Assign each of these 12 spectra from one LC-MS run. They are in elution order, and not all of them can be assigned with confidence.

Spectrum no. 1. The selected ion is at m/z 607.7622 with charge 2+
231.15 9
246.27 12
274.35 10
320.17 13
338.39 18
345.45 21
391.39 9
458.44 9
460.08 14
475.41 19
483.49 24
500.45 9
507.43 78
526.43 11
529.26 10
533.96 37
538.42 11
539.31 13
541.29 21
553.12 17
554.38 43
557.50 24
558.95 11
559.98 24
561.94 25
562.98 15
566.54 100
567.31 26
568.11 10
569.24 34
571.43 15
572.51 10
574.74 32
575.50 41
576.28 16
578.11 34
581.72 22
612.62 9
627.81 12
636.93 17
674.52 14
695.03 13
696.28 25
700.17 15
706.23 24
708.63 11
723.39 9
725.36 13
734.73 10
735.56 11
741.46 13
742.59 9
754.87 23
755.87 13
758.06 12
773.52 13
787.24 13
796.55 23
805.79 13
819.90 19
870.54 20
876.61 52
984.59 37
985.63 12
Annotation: none
Suggested sequence: unidentified
Observed mass: 1213.510 Da

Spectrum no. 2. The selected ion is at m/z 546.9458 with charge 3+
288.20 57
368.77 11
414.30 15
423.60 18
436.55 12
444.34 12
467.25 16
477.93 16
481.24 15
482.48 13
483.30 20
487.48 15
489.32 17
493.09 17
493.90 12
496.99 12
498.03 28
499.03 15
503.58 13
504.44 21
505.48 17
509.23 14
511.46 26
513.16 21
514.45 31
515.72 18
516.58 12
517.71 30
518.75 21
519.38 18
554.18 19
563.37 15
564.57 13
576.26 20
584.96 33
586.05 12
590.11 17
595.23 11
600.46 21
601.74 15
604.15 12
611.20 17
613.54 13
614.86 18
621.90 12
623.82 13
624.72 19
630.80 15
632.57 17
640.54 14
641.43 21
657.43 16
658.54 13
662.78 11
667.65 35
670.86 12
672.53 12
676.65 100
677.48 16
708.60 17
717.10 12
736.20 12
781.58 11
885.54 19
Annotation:
m/z 288.20: y2
m/z 414.30: b4
m/z 504.44: y4
m/z 600.46: b6
m/z 613.54: y11++
m/z 641.43: y5
m/z 657.43: b7
m/z 667.65: b13-H2O++
m/z 670.86: y12++
m/z 676.65: b13++
m/z 885.54: b9
Suggested sequence: RAADDAGIDLHTDLR (confidence 0.60); something unlisted (confidence 0.40)
Observed mass: 1637.816 Da

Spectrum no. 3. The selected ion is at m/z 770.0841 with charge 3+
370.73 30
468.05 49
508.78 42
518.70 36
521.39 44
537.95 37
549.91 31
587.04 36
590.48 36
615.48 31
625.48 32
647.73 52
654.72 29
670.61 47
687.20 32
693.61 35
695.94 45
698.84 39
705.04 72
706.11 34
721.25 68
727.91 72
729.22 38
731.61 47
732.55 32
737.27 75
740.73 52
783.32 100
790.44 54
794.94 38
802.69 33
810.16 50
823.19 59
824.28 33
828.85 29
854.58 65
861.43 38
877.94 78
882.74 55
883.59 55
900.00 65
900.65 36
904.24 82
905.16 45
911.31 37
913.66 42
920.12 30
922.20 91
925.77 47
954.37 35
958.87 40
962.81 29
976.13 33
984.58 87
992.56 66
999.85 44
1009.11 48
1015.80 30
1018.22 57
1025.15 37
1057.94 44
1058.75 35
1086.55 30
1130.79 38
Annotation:
m/z 705.04: b12++
m/z 854.58: b15++
m/z 900.65: y8
m/z 904.24: b16++
m/z 920.12: y16++
m/z 1015.80: y9
m/z 1057.94: y18++
Suggested sequence: HGFKRPDVLQDDVAEVKVQK (confidence 0.25); something unlisted (confidence 0.75)
Observed mass: 2307.230 Da

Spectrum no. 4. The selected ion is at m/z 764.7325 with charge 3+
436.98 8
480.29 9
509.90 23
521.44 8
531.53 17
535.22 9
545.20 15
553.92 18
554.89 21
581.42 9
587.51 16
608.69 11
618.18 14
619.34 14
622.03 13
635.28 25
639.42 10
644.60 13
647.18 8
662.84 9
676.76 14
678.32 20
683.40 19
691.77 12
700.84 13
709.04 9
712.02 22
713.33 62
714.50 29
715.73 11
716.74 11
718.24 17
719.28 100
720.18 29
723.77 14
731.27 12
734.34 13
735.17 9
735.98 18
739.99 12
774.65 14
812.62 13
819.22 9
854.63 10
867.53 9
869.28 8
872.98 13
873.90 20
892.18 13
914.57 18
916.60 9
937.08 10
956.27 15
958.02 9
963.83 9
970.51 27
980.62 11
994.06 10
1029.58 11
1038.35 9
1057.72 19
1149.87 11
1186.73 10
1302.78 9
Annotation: none
Suggested sequence: not identified
Observed mass: 2291.176 Da

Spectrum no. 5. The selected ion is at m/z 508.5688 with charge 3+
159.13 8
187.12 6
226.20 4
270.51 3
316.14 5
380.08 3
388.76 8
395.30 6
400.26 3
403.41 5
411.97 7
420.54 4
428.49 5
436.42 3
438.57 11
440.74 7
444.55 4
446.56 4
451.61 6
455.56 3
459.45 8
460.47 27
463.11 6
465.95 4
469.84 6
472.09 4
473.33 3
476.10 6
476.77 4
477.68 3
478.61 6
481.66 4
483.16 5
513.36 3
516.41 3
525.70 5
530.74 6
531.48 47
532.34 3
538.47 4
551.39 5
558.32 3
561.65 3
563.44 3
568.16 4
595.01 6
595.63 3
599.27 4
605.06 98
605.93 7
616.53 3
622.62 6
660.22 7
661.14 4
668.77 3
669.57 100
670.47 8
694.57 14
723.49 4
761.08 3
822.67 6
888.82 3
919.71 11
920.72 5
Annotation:
m/z 187.12: b2
m/z 388.76: y6++
m/z 438.57: y7++
m/z 463.11: b4
m/z 531.48: y9++
m/z 605.06: y10++
m/z 669.57: y11++
Suggested sequence: DAEFADVARENMR (confidence 0.90)
Observed mass: 1522.685 Da

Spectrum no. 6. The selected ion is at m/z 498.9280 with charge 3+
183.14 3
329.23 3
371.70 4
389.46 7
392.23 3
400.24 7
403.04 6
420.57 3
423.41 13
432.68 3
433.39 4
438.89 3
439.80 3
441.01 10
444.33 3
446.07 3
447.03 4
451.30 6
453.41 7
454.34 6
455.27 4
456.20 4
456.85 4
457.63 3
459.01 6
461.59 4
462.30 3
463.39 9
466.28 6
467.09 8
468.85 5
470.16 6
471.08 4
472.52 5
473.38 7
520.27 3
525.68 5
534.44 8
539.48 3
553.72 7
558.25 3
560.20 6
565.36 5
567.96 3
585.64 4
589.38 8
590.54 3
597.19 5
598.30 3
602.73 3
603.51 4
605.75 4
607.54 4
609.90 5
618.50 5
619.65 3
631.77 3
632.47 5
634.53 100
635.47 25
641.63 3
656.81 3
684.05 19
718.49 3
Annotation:
m/z 423.41: y10+++
m/z 441.01: b11+++
m/z 444.33: y3
m/z 634.53: y10++
m/z 684.05: y11++
Suggested sequence: KVPYDDFDALRR (confidence 0.65); something unlisted (confidence 0.35)
Observed mass: 1493.762 Da

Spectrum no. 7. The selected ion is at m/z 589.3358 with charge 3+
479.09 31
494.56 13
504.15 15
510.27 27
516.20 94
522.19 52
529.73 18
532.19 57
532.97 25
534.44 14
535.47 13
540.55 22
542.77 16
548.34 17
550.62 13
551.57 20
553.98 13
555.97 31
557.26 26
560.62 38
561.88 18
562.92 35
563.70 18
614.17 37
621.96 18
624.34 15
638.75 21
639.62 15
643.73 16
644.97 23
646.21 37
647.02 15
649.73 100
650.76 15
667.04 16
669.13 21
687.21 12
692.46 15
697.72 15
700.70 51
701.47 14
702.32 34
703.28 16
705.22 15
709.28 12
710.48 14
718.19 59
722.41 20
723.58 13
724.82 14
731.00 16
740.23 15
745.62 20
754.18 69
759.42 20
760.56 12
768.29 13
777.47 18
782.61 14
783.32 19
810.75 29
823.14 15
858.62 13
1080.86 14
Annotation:
m/z 479.09: y13+++
m/z 560.62: y15+++
m/z 614.17: y11++
m/z 649.73: y12++
m/z 718.19: y13++
m/z 754.18: b14++
m/z 782.61: y14++
m/z 810.75: b15++
Suggested sequence: SDEHAALKRAVNTLLK (confidence 0.75); something unlisted (confidence 0.25)
Observed mass: 1764.986 Da

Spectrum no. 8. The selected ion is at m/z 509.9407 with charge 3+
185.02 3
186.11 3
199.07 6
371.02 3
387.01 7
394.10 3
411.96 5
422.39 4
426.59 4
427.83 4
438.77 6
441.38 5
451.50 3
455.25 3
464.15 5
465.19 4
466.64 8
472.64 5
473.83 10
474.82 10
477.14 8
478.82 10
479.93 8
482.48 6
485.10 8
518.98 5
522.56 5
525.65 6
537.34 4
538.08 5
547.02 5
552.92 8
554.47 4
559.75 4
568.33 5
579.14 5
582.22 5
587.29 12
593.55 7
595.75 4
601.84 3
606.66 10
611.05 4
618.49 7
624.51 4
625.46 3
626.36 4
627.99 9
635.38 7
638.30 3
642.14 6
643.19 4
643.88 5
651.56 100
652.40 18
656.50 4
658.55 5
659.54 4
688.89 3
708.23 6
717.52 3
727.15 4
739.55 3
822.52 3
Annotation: none
Suggested sequence: unassigned
Observed mass: 1526.800 Da

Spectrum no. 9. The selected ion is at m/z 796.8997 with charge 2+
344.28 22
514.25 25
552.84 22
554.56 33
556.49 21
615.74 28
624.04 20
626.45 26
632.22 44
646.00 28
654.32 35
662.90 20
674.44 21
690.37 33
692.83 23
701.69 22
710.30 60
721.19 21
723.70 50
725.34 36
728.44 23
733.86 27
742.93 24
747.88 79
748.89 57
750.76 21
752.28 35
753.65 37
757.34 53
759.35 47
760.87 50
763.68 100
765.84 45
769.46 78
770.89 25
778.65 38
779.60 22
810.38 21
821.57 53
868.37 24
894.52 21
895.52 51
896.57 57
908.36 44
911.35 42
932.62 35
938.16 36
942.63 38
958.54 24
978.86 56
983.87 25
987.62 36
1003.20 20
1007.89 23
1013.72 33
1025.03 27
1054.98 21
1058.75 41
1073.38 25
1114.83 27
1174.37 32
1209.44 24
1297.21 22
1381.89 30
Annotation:
m/z 753.65: y12++
m/z 868.37: b8-NH3
m/z 894.52: y7
Suggested sequence: SIEQQIADQYIER (confidence 0.50); something unlisted (confidence 0.50)
Observed mass: 1591.785 Da

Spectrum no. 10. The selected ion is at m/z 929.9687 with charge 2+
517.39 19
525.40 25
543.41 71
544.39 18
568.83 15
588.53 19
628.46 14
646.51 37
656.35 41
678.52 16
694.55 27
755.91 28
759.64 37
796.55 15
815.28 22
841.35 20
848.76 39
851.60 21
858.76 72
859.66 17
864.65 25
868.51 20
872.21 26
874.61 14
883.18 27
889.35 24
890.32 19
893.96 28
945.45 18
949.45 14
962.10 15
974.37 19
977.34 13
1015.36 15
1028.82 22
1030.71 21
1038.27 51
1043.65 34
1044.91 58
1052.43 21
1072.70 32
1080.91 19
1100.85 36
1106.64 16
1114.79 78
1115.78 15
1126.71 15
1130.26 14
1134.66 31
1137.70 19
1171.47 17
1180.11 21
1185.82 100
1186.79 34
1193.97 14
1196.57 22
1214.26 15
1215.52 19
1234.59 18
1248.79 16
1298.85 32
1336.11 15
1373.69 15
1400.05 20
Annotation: none
Suggested sequence: no peptide assigned
Observed mass: 1857.923 Da

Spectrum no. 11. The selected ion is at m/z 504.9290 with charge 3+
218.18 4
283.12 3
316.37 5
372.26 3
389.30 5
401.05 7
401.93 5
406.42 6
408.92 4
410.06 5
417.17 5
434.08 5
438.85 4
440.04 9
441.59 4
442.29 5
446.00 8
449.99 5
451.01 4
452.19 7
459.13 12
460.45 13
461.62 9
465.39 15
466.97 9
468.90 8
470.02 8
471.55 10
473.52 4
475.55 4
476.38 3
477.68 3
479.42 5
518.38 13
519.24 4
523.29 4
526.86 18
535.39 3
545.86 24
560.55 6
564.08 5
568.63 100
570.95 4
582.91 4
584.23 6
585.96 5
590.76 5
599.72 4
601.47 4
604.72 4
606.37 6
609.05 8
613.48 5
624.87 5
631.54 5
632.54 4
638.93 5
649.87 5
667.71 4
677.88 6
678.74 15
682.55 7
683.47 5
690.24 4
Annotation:
m/z 389.30: y3
m/z 518.38: y4
m/z 519.24: y4 M+1
Suggested sequence: SASKMETFLETLR (confidence 0.65); something unlisted (confidence 0.35)
Observed mass: 1511.765 Da

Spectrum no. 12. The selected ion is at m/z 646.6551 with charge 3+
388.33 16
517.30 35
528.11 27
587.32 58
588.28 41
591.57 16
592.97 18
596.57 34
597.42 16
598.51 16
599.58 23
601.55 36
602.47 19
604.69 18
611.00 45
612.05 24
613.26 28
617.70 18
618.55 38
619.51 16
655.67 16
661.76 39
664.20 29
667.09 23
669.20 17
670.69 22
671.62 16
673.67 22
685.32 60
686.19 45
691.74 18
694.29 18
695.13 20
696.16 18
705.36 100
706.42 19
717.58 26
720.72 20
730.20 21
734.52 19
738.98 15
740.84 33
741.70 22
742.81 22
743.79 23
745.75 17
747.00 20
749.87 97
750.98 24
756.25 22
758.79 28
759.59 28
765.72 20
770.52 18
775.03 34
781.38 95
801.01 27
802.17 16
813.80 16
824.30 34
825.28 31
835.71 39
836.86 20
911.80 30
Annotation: none
Suggested sequence: unassigned
Observed mass: 1936.943 Da

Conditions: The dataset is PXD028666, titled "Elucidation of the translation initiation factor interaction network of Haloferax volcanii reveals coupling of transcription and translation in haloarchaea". The origin of the sample is Haloferax volcanii. The study maps the protein-protein interaction network of archaeal translation initiation factors and RNA polymerase subunits in Haloferax volcanii. N-terminally His6-tagged baits were overproduced in deletion or wild-type strains, affinity isolated under high salt, and co-isolated proteins identified by LC-MS/MS, with DHFR-overproducing and empty-vector strains as negative controls, in three biological replicates. Experimental condition: material: cytoplasmic extract, nickel affinity eluate; extract: His6-tag co-affinity isolation, tryptic digest. Digestion enzyme: trypsin. The measurements used LTQ Orbitrap Velos as the mass spectrometer and CID for fragmentation. Fragment tolerance: 0.5 m/z.